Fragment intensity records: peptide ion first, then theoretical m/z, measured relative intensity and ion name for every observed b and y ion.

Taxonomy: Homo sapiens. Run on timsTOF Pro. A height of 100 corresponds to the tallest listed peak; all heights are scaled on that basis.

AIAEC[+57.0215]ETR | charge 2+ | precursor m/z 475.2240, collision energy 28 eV
256.166,42(b3) 276.167,26(y2) 405.209,17(y3) 565.240,44(y4) 694.282,31(y5) 765.320,100(y6)

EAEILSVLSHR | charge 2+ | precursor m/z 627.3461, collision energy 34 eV
330.130,48(b3) 399.210,23(y3) 443.214,33(b4) 512.294,45(y4) 556.298,38(b5) 611.362,25(y5) 698.394,73(y6) 811.478,100(y7) 855.482,11(b8) 924.562,79(y8)
1053.605,17(y9) 1124.642,23(y10)

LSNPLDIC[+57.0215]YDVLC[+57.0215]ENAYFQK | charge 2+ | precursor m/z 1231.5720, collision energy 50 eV
275.171,18(y2) 422.240,100(y3) 585.303,23(y4) 640.330,47(b6) 753.414,27(b7) 770.383,43(y6) 899.426,20(y7) 913.445,27(b8) 1172.541,38(y9) 1271.609,29(y10)
1386.636,35(y11)

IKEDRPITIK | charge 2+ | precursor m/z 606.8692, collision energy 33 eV
361.245,63(y3) 371.229,86(b3) 486.256,79(b4) 571.381,38(y5) 727.482,54(y6) 739.410,77(b6) 842.509,45(y7) 852.494,45(b7) 953.541,100(b8) 971.552,94(y8)
1066.625,27(b9) 1099.647,80(y9)

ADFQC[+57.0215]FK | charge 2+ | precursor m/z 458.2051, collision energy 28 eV
294.181,58(y2) 454.212,100(y3) 582.270,50(y4) 729.339,52(y5) 844.366,64(y6)

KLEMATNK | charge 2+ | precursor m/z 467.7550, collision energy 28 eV
362.203,43(y3) 371.229,100(b3) 433.241,69(y4) 564.281,60(y5) 573.307,37(b5) 674.354,63(b6) 693.324,47(y6) 788.397,45(b7) 806.408,72(y7)

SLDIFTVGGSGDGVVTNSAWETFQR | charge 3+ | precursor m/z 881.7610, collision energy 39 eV
303.178,30(y2) 316.150,45(b3) 429.234,32(b4) 450.246,6(y3) 551.294,73(y4) 576.303,37(b5) 677.350,22(b6) 680.336,100(y5) 776.419,33(b7) 805.384,42(y14 2+)
833.895,44(y15 2+) 866.416,38(y6) 877.411,23(y16 2+) 934.432,27(y18 2+) 937.453,37(y7) 977.494,33(b10) 983.966,39(y19 2+) 1024.485,46(y8) 1034.490,54(y20 2+) 1138.528,49(y9)
1206.564,47(b13) 1239.575,37(y10) 1278.622,39(y24 2+) 1305.632,62(b14) 1338.644,5(y11)

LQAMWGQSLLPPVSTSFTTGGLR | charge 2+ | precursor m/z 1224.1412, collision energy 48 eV
687.328,48(b6) 815.387,55(b7) 1015.503,72(b9) 1026.521,41(y10) 1128.587,100(b10) 1222.643,47(y12) 1225.640,53(b11) 1319.695,57(y13) 1432.779,32(y14)